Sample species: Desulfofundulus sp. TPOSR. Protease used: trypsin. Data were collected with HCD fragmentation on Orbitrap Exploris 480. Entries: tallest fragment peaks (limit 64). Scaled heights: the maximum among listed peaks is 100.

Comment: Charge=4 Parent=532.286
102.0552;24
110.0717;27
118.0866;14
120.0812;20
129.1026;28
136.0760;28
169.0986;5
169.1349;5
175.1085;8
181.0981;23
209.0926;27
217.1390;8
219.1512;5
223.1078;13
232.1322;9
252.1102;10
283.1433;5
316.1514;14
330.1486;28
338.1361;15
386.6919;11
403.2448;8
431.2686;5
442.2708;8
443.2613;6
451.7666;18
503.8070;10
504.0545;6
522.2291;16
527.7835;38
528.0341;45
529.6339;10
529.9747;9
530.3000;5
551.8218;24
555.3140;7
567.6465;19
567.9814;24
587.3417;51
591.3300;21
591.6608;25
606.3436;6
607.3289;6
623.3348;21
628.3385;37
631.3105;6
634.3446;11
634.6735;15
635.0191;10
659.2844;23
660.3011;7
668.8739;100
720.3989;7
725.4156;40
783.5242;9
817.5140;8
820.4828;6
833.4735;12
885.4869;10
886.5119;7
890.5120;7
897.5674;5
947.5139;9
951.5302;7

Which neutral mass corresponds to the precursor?
2125.115 Da, from (m/z − 1.00728) × 4.

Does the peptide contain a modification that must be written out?
No, there is none to report.

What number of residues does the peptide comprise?
Residues: 19.

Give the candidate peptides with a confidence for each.
QPEAGGHLYASLPTYRLPR, 0.99

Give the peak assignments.
- 102.0552: imm. E
- 110.0717: imm. H
- 136.0760: imm. Y
- 209.0926: b2-NH3
- 252.1102: int. GGH
- 330.1486: b7-H2O++
- 338.1361: b3-NH3
- 386.6919: b8-H2O++
- 403.2448: y6++
- 451.7666: y7++
- 522.2291: b6-H2O
- 527.7835: p-H2O++++
- 528.0341: p-NH3++++
- 529.6339: y13+++
- 551.8218: y9++
- 567.6465: y15+++
- 567.9814: y15+++ M+1
- 587.3417: y10++
- 591.3300: y16+++
- 591.6608: y16+++ M+1
- 634.3446: y17+++
- 634.6735: y17+++ M+1
- 659.2844: b7-H2O
- 668.8739: y11++
- 725.4156: y12++
- 885.4869: y7-NH3

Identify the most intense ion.
The ion y11++ accounts for m/z 668.8739: the last 11 residues (YASLPTYRLPR), charge 2+.

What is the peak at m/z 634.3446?
m/z 634.3446 is due to y17+++, that is, the last 17 residues (EAGGHLYASLPTYRLPR), charge 3+.